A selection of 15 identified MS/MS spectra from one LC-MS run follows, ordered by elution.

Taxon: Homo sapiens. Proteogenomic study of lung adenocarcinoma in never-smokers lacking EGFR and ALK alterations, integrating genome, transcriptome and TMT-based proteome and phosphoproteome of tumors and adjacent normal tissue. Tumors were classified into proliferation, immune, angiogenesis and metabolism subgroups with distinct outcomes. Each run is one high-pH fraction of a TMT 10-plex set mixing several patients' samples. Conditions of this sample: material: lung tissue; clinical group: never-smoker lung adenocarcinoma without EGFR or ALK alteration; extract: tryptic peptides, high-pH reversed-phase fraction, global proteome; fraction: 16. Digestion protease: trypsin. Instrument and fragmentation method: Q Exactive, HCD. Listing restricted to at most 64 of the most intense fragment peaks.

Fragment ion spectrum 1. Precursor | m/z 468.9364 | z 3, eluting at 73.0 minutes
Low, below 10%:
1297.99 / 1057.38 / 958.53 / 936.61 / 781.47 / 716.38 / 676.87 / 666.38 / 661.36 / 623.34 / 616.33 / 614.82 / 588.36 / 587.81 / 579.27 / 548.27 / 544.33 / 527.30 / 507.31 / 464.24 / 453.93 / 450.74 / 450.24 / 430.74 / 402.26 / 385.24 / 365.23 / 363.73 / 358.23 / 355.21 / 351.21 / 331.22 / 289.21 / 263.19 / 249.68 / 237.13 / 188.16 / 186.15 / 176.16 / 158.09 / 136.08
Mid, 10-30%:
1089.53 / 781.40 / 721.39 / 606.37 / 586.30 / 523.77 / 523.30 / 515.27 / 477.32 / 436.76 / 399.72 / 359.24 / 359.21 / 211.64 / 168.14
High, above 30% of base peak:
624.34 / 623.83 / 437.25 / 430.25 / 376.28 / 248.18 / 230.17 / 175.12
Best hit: (+229.16)-EAPRDETK(+229.16) picked at isotope +1
Probability correct: 99%
Protein: Methyl-CpG-binding domain protein 1 (MBD1, Q9UIS9)
Residues the ladder does not order: none
Ion assignments:
  230.17 whole tag
  331.22 a1
  359.21 b1
  376.28 y1
  399.72 b5++
  402.26 a2
  430.25 b2
  430.74 y5-NH3++
  464.24 b6++
  477.32 y2
  523.30 y7++
  527.30 b3
  588.36 y3-H2O
  606.37 y3
  666.38 b4-NH3
  721.39 y4
  781.40 b5-NH3

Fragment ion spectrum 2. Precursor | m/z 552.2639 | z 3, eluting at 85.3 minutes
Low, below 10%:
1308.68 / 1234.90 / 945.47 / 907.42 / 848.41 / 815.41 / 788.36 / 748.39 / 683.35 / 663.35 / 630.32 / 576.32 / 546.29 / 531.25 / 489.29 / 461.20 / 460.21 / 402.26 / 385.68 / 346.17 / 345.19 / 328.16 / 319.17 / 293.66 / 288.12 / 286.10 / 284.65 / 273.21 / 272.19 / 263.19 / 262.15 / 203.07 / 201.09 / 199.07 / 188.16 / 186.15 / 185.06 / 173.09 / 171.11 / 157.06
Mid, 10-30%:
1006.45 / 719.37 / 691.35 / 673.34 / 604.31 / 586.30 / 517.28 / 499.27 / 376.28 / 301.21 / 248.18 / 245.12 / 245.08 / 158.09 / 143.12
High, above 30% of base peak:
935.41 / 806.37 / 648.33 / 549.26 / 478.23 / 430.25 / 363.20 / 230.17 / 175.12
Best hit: (+229.16)-AESSSDEAVADTSR picked at isotope +1
Probability correct: 99%
Protein: Laminin subunit alpha-4 (LAMA4, Q16363)
Residues the ladder does not order: none
Ion assignments:
  143.12 int(AV-CO)
  158.09 y1-NH3
  171.11 int(AV)
  173.09 int(EA-CO)
  175.12 y1
  185.06 int(SD-H2O)
  201.09 int(EA)
  203.07 int(SD)
  230.17 whole tag
  245.08 int(DE)
  245.12 y2-NH3
  262.15 y2
  273.21 a1
  288.12 int(ADT)
  301.21 b1
  345.19 y3-H2O
  346.17 y3-NH3
  363.20 y3
  402.26 a2
  430.25 b2
  460.21 y4-H2O
  461.20 y4-NH3
  478.23 y4
  489.29 a3
  499.27 b3-H2O
  517.28 b3
  531.25 y5-H2O
  549.26 y5
  576.32 a4
  586.30 b4-H2O
  604.31 b4
  630.32 y6-H2O
  648.33 y6
  663.35 a5
  673.34 b5-H2O
  691.35 b5
  719.37 y7
  788.36 b6-H2O
  806.37 b6
  848.41 y8
  907.42 a7
  935.41 b7
  1006.45 b8

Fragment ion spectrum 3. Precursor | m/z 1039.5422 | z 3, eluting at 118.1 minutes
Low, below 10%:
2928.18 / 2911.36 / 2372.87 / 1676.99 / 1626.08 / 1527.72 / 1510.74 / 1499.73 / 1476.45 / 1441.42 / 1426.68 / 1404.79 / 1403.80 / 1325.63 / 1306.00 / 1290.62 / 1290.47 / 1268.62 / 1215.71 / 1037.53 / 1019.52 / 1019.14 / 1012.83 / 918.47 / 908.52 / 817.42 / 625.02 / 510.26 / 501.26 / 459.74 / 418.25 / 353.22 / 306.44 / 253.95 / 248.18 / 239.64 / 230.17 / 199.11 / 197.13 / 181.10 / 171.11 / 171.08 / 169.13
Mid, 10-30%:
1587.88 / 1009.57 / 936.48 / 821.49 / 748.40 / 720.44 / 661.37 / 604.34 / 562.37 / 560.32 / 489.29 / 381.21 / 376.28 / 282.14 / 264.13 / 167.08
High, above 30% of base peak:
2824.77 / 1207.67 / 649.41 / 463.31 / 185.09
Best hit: (+229.16)-TSAATSSTTSGSGTTPSPVPTTSTASVSK(+229.16) picked at isotope +2
Probability correct: 99%
Protein: Mucin-5AC (MUC5AC, P98088)
Residues the ladder does not order: T1-S2, S7-T8, S10-S12, P16-S17, P18-V19, P20-T21
Ion assignments:
  167.08 int(PS-H2O)
  169.13 int(PV-CO)
  171.11 int(TP-CO)
  181.10 int(TP-H2O)
  185.09 int(PS)
  197.13 int(PV)
  199.11 int(TP)
  230.17 whole tag
  264.13 int(PSP-H2O)
  282.14 int(PSP)
  376.28 y1
  381.21 int(PSPV)
  418.25 b2
  463.31 y2
  489.29 b3
  560.32 b4
  562.37 y3
  604.34 y10++
  649.41 y4
  661.37 b5
  720.44 y5
  748.40 b6
  817.42 b7-H2O
  821.49 y6
  908.52 y7
  918.47 b8-H2O
  936.48 b8
  1009.57 y8
  1019.52 b9-H2O
  1037.53 b9
  1207.67 y10
  1268.62 b12
  1325.63 b13
  1403.80 y12
  1426.68 b14
  1499.73 a15
  1527.72 b15
  1587.88 y14

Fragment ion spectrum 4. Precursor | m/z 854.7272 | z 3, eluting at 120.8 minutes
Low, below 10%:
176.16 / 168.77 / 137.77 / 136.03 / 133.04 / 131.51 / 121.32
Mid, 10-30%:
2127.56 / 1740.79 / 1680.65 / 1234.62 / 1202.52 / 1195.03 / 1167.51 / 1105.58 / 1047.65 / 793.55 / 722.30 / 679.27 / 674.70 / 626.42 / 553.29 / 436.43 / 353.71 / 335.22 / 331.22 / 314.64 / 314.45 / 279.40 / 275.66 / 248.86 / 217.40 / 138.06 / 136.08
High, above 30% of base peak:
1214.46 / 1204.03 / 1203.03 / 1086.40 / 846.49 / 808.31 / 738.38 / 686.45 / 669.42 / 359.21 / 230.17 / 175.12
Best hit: (+229.16)-EC(+57.02)C(+57.02)EYDQIEC(+57.02)VC(+57.02)PGK(+229.16)R picked at isotope +1
Probability correct: 99%
Protein: Inactive serine protease PAMR1 (PAMR1, Q6UXH9)
Residues the ladder does not order: Y5-D6, C10-V11, P13-K15
Ion assignments:
  133.04 immonium C(cam)
  136.08 immonium Y
  175.12 y1
  230.17 whole tag
  331.22 a1
  335.22 y4-NH3++
  359.21 b1
  553.29 y7++
  669.42 y4-NH3
  679.27 b3
  686.45 y4
  738.38 y10++
  808.31 b4
  846.49 y5
  1086.40 b6
  1105.58 y7
  1214.46 b7
  1234.62 y8

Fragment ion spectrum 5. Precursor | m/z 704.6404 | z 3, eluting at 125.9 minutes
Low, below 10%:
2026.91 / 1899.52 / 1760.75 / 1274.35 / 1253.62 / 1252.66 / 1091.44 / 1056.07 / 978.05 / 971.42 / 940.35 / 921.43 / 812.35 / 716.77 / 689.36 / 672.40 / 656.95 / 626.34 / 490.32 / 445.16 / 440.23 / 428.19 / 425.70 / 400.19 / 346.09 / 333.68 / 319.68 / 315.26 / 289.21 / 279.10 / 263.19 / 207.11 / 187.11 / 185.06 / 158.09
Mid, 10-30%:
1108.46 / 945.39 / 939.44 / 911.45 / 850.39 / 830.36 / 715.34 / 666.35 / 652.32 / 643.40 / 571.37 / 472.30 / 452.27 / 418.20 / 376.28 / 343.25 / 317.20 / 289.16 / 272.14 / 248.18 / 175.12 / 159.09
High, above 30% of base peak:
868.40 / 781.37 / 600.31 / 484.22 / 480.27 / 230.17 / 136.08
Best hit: (+229.16)-SYWDSAYDDDVM(+15.99)ENR picked at isotope +1
Probability correct: 90%
Protein: Sorting nexin-17 (SNX17, Q15036)
Residues the ladder does not order: Y7-M12
Ion assignments:
  136.08 immonium Y
  158.09 y1-NH3
  159.09 immonium W
  175.12 y1
  230.17 whole tag
  272.14 y2-NH3
  279.10 int(YD)
  289.16 y2
  289.21 a1
  317.20 b1
  346.09 int(DDD)
  400.19 y3-H2O
  418.20 y3
  445.16 int(DDDV)
  452.27 a2
  480.27 b2
  600.31 y5-CH4SO
  666.35 b3
  715.34 y6-CH4SO
  781.37 b4
  830.36 y7-CH4SO
  850.39 b5-H2O
  868.40 b5
  911.45 a6
  921.43 b6-H2O
  939.44 b6
  945.39 y8-CH4SO
  1108.46 y9-CH4SO

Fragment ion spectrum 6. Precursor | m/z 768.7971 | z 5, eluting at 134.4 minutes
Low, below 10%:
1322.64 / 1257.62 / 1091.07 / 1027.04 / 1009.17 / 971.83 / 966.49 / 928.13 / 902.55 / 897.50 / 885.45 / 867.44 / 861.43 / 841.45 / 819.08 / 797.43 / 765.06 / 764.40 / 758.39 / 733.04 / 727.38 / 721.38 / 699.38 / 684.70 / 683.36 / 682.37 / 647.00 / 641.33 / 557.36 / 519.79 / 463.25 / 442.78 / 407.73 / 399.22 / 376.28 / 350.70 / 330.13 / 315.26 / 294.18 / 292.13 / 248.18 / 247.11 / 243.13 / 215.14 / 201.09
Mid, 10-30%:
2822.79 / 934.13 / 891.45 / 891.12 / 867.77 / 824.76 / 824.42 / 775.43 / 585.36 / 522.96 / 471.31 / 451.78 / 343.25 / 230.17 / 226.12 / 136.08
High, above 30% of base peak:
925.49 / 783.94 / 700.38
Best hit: (+229.16)-LQNDPQLEAEYQQLQEDHQRQDQLREK(+229.16) picked at isotope +2
Probability correct: 90%
Lower-ranked matches: (+229.16)-LQNDPQLEAEYQQLQ(+0.98)EDHQRQDQLREK(+229.16) picked at isotope +1 [5%]
A deamidated peptide is hard to tell from a heavier isotope of the unmodified one.
Protein: Periplakin (PPL, O60437)
Residues the ladder does not order: Y11-Q12, Q15-E16, H18-D22, Q23-E26
Ion assignments, assuming the first:
  136.08 immonium Y
  201.09 int(EA)
  215.14 int(LE-CO)
  226.12 int(PQ)
  230.17 whole tag
  243.13 int(LE)
  292.13 int(YQ)
  315.26 a1
  330.13 int(EAE)
  343.25 b1
  376.28 y1
  442.78 y5-H2O++
  451.78 y5++
  471.31 b2
  522.96 y10+++
  557.36 a3
  585.36 b3
  647.00 y13+++
  682.37 b4-H2O
  683.36 b4-NH3
  684.70 y14+++
  700.38 b4
  727.38 y15+++
  775.43 y10-NH3++
  783.94 y10++
  797.43 b5
  824.42 y17+++
  824.76 y17+++ isotope
  841.45 y11++
  867.44 y18+++
  867.77 y18+++ isotope
  891.12 y19+++
  891.45 y19+++ isotope
  897.50 a6
  925.49 b6
  934.13 y20+++
  971.83 y21+++

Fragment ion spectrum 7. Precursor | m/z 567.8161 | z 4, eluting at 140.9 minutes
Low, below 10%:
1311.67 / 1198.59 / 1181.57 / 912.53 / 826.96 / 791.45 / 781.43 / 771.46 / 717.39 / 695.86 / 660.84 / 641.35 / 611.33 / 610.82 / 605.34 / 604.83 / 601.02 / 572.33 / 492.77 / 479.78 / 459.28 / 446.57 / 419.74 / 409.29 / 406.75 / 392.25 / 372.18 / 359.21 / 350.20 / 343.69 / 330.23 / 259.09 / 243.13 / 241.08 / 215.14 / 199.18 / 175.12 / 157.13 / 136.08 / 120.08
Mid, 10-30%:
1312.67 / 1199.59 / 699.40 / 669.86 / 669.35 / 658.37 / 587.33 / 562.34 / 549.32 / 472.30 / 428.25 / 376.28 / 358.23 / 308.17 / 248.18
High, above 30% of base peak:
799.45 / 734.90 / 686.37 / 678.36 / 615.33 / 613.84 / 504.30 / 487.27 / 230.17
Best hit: (+229.16)-QEQALLEEIERHGEK(+229.16) picked at isotope +1
Probability correct: 99%
Protein: Plectin (PLEC, Q15149)
Residues the ladder does not order: G13-E14
Ion assignments:
  215.14 int(LE-CO)
  230.17 whole tag
  241.08 int(EE-H2O)
  243.13 int(LE)
  259.09 int(EE)
  330.23 a1
  350.20 y4++
  358.23 b1
  372.18 int(LEE)
  376.28 y1
  419.74 y5-NH3++
  428.25 y5++
  459.28 a2
  487.27 b2
  492.77 y6++
  549.32 y7++
  562.34 y3
  587.33 a3
  604.83 y8-H2O++
  605.34 y8-H2O++ isotope
  613.84 y8++
  615.33 b3
  658.37 a4
  678.36 y9++
  686.37 b4
  699.40 y4
  734.90 y10++
  771.46 a5
  791.45 y11++
  799.45 b5
  826.96 y12++
  912.53 b6

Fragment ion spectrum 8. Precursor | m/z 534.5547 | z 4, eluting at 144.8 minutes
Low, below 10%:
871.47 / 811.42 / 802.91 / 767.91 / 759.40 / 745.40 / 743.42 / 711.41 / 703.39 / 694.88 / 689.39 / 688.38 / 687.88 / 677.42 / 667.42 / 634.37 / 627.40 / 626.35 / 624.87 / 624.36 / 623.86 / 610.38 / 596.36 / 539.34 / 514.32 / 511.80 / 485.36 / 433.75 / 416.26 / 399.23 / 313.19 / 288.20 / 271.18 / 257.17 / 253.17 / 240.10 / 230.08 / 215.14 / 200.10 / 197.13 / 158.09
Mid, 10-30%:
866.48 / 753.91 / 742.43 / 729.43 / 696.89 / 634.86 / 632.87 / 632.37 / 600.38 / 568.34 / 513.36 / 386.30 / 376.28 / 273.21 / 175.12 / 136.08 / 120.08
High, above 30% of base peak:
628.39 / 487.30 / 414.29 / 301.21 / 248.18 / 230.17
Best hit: (+229.16)-ALVDNEQLRHELAQLR picked at isotope +1
Probability correct: 99%
Protein: Huntingtin-interacting protein 1-related protein (HIP1R, O75146)
Residues the ladder does not order: none
Ion assignments:
  158.09 y1-NH3
  175.12 y1
  200.10 int(AQ)
  230.08 int(DN)
  230.17 whole tag
  271.18 y2-NH3
  273.21 a1
  288.20 y2
  301.21 b1
  313.19 int(LAQ)
  386.30 a2
  399.23 y3-NH3
  414.29 b2
  416.26 y3
  433.75 y7++
  485.36 a3
  487.30 y4
  511.80 y8++
  513.36 b3
  568.34 y9++
  600.38 y5
  623.86 y10-NH3++
  624.36 y10-NH3++ isotope
  626.35 b9-NH3++
  628.39 b4
  632.37 y10++
  632.87 y10++ isotope
  634.86 b9++
  687.88 y11-H2O++
  688.38 y11-NH3++
  694.88 b10-NH3++
  696.89 y11++
  703.39 b10++
  711.41 y6-H2O
  729.43 y6
  742.43 b5
  745.40 y12-NH3++
  753.91 y12++
  759.40 b11-NH3++
  767.91 b11++
  802.91 y13-NH3++
  811.42 y13++
  866.48 y7
  871.47 b6

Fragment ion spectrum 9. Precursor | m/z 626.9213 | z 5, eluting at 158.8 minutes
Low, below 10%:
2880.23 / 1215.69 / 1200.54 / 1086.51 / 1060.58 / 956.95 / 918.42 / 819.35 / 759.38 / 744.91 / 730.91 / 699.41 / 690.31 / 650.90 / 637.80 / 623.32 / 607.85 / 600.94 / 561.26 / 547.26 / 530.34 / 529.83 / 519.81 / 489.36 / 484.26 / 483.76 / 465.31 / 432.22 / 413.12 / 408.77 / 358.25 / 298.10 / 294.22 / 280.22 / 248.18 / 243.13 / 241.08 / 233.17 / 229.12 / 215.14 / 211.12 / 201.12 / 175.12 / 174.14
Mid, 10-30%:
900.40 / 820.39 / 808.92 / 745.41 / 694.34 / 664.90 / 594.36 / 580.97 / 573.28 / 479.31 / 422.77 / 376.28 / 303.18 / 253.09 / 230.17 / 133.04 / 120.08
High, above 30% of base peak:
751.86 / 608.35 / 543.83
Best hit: (+229.16)-K(+229.16)QELEEILHEM(+15.99)EARLEEEEDR picked at isotope +1
Probability correct: 85%
Protein: Myosin-11 (MYH11, P35749)
Residues the ladder does not order: L8-D20
Ion assignments:
  175.12 y1
  230.17 whole tag
  294.22 b1++
  358.25 b2++
  422.77 b3++
  479.31 b4++
  543.83 b5++
  608.35 b6++
  623.32 parent-NH3^5
  664.90 b7++
  1215.69 b6

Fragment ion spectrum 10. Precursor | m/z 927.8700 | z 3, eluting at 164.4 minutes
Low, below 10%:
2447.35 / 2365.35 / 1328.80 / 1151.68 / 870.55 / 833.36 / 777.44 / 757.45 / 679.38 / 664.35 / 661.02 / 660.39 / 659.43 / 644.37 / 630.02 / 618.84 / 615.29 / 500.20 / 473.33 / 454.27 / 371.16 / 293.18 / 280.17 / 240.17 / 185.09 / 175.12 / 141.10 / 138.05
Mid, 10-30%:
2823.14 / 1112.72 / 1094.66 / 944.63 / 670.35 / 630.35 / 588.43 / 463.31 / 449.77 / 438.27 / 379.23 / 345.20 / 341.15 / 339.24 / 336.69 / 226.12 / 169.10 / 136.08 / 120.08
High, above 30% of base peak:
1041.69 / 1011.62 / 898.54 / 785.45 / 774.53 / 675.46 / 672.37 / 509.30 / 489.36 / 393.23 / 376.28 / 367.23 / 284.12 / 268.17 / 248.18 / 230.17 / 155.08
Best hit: (+229.16)-HAAYILLTGPADSEAPGLVSVIK(+229.16) picked at isotope +1
Probability correct: 99%
Protein: Protein FAM234A (FAM234A, Q9H0X4)
Residues the ladder does not order: T8-D12, S13-E14, G17-L18
Ion assignments:
  136.08 immonium Y
  141.10 int(PA-CO)
  155.08 int(GP)
  169.10 int(PA)
  226.12 int(GPA)
  230.17 whole tag
  268.17 int(PGL)
  284.12 int(PAD)
  336.69 b4++
  341.15 int(GPAD)
  367.23 b1
  371.16 int(PADS)
  376.28 y1
  393.23 b5++
  438.27 b2
  449.77 b6++
  454.27 int(PGLVS)
  489.36 y2
  500.20 int(PADSE)
  509.30 b3
  588.43 y3
  644.37 a4
  660.39 b11-H2O++
  672.37 b4
  675.46 y4
  757.45 a5
  774.53 y5
  785.45 b5
  898.54 b6
  944.63 y7
  1011.62 b7
  1041.69 y8
  1094.66 b8-H2O
  1112.72 y9
  1151.68 b9-H2O
  1328.80 y11

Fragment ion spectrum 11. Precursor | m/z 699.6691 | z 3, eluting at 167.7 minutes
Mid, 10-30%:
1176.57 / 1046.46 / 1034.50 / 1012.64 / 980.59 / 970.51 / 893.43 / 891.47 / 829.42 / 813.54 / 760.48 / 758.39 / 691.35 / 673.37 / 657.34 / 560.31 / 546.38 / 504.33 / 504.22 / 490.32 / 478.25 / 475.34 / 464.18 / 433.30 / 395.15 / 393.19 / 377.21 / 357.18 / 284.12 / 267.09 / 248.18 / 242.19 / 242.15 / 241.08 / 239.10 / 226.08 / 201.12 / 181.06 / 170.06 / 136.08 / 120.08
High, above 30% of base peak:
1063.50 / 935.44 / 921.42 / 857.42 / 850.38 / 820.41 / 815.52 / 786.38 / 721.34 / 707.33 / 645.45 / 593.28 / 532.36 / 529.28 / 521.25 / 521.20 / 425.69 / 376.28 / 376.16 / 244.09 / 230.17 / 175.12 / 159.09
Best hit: (+229.16)-M(+15.99)TDQEAIQDLWQW(+31.99)R
Probability correct: 90%
Protein: Nucleophosmin (NPM1, P06748)
Residues the ladder does not order: none
Ion assignments:
  159.09 immonium W
  175.12 y1
  230.17 whole tag
  242.15 int(IQ)
  244.09 int(DQ)
  357.18 int(IQD)
  376.16 y2-NH3
  377.21 b1
  393.19 y2
  478.25 b2
  504.22 y3-NH3
  521.25 y3
  529.28 b3-CH4SO
  593.28 b3
  707.33 y4
  721.34 b4
  786.38 b5-CH4SO
  820.41 y5
  850.38 b5
  857.42 b6-CH4SO
  893.43 a6
  921.42 b6
  935.44 y6
  970.51 b7-CH4SO
  1034.50 b7
  1046.46 y7-NH3
  1063.50 y7
  1176.57 y8

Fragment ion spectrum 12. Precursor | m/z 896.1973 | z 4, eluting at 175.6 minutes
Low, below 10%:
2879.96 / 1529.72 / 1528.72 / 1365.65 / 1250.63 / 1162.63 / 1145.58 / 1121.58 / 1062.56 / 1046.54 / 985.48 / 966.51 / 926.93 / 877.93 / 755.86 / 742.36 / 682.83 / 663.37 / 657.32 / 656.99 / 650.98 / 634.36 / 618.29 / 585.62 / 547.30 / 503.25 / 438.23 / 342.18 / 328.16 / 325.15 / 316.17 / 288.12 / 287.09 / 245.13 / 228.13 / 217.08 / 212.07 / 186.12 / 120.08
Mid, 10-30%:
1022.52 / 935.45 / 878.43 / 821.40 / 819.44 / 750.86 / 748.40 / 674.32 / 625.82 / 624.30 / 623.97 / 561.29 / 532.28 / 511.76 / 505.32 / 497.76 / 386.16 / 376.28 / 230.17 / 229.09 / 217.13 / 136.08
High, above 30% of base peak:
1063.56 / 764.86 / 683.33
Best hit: (+229.16)-FANTM(+15.99)EFVEDYLNNVVSEAVPFANEEK(+229.16) picked at isotope +1
Probability correct: 85%
Protein: Inositol 1,4,5-trisphosphate-gated calcium channel ITPR3 (ITPR3, Q14573)
Residues the ladder does not order: F1-T4, M5-A19
Ion assignments:
  120.08 immonium F
  136.08 immonium Y
  230.17 whole tag
  288.12 int(SEA)
  316.17 int(PFA)
  328.16 int(NNV)
  342.18 int(LNN)
  376.28 y1
  505.32 y2
  532.28 y7++
  634.36 y3
  663.37 b4
  748.40 y4
  819.44 y5
  966.51 y6
  1022.52 b7-CH4SO
  1046.54 y7-NH3
  1063.56 y7
  1121.58 b8-CH4SO
  1162.63 y8
  1250.63 b9-CH4SO
  1365.65 b10-CH4SO
  1528.72 b11-CH4SO
  1529.72 b11-CH4SO isotope

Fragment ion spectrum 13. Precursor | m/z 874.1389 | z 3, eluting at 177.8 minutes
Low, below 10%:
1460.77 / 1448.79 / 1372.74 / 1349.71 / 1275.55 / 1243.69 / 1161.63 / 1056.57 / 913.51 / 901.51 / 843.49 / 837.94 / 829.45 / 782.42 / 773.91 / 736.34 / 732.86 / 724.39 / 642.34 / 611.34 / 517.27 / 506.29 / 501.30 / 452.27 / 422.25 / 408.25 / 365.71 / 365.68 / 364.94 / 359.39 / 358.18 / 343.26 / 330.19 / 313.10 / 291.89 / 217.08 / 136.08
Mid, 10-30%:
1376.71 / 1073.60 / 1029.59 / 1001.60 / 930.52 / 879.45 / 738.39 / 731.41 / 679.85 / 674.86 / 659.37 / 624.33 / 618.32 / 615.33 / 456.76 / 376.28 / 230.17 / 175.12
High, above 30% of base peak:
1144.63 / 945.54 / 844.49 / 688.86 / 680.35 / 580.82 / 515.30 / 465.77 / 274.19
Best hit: (+229.16)-RTGDAISVMSEVAQTLLTQDVR picked at isotope +1
Probability correct: 99%
Protein: 1-acyl-sn-glycerol-3-phosphate acyltransferase alpha (AGPAT1, Q99943)
Residues the ladder does not order: R1-D4, Q19-D20
Ion assignments:
  175.12 y1
  217.08 int(SE)
  230.17 whole tag
  274.19 y2
  330.19 b4++
  365.71 b5++
  422.25 b6++
  456.76 b7-H2O++
  465.77 b7++
  506.29 b8-H2O++
  515.30 b8++
  517.27 y4
  580.82 b9++
  615.33 b10-H2O++
  618.32 y5
  624.33 b10++
  642.34 b4-NH3
  659.37 b4
  679.85 b11-H2O++
  680.35 b11-H2O++ isotope
  688.86 b11++
  731.41 y6
  738.39 b12++
  773.91 b13++
  837.94 b14++
  843.49 b6
  844.49 y7
  879.45 b15-H2O++
  930.52 b7
  945.54 y8
  1001.60 a8
  1029.59 b8
  1056.57 y9-NH3
  1073.60 y9
  1144.63 y10
  1243.69 y11
  1372.74 y12
  1376.71 b11

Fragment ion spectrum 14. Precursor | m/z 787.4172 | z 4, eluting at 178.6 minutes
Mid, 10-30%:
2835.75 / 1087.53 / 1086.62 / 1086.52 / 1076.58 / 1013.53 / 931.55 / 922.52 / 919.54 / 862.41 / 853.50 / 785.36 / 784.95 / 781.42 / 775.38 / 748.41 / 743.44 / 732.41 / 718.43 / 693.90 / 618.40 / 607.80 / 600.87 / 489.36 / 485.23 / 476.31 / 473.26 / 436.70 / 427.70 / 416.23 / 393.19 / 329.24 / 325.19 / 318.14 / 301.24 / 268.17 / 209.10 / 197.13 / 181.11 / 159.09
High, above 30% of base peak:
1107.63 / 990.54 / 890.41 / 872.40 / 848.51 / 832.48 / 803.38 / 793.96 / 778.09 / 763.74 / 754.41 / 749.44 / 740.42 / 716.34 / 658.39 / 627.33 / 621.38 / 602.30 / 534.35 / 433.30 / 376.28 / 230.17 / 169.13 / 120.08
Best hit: (+229.16)-ENENSSPVAGAFGVFSTISTAVQSTGK(+229.16) picked at isotope +3
Probability correct: 99%
Protein: Protein FAM114A2 (FAM114A2, Q9NRY5)
Residues the ladder does not order: E1-N2, P7-V8, A9-I18, S19-T20
Ion assignments:
  120.08 immonium F
  169.13 int(PV-CO)
  197.13 int(PV)
  230.17 whole tag
  268.17 int(PVA)
  325.19 int(PVAG)
  376.28 y1
  433.30 y2
  473.26 b2
  534.35 y3
  602.30 b3
  621.38 y4
  716.34 b4
  732.41 y5-NH3
  749.44 y5
  775.38 a5
  785.36 b5-H2O
  803.38 b5
  848.51 y6
  862.41 a6
  872.40 b6-H2O
  890.41 b6
  919.54 y7
  1086.52 b8
  1087.53 b8 isotope
  1107.63 y9

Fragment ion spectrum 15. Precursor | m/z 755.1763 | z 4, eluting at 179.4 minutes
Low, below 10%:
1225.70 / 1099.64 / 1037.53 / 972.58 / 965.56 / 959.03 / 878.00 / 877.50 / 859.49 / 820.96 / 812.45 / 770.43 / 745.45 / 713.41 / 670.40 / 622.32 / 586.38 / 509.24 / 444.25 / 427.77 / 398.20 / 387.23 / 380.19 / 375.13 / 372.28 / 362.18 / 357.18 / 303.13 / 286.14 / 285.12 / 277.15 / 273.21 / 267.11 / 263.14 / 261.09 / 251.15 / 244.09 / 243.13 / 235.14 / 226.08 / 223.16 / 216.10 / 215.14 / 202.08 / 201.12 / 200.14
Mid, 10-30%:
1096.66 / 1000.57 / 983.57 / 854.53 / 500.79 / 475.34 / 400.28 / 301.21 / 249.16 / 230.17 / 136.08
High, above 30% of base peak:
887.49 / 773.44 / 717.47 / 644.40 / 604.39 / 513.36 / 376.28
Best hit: (+229.16)-AVLMENIVYLTNSLELEHIEVK(+229.16) picked at isotope +2
Probability correct: 99%
Protein: Leucine--tRNA ligase, cytoplasmic (LARS1, Q9P2J5)
Residues the ladder does not order: S13-L14
Ion assignments:
  136.08 immonium Y
  201.12 int(SL)
  202.08 int(NS)
  215.14 int(LT)
  216.10 int(TN)
  223.16 int(HI-CO)
  226.08 int(EN-H2O)
  230.17 whole tag
  235.14 int(VY-CO)
  243.13 int(LE)
  244.09 int(EN)
  249.16 int(YL-CO)
  251.15 int(HI)
  261.09 int(ME)
  263.14 int(VY)
  267.11 int(EH)
  273.21 a1
  277.15 int(YL)
  285.12 int(TNS-H2O)
  301.21 b1
  303.13 int(TNS)
  357.18 int(ENI)
  362.18 int(LEH-H2O)
  372.28 a2
  375.13 int(MEN)
  376.28 y1
  380.19 int(LEH)
  400.28 b2
  427.77 y5++
  475.34 y2
  509.24 int(ELEH)
  513.36 b3
  586.38 y3-H2O
  604.39 y3
  644.40 b4
  713.41 y10++
  717.47 y4
  745.45 a5
  770.43 y11++
  773.44 b5
  812.45 y12-NH3++
  820.96 y12++
  854.53 y5
  859.49 a6
  877.50 y13++
  878.00 y13++ isotope
  887.49 b6
  959.03 y14++
  965.56 y6-H2O
  972.58 a7
  983.57 y6
  1000.57 b7
  1096.66 y7
  1099.64 b8
  1225.70 y8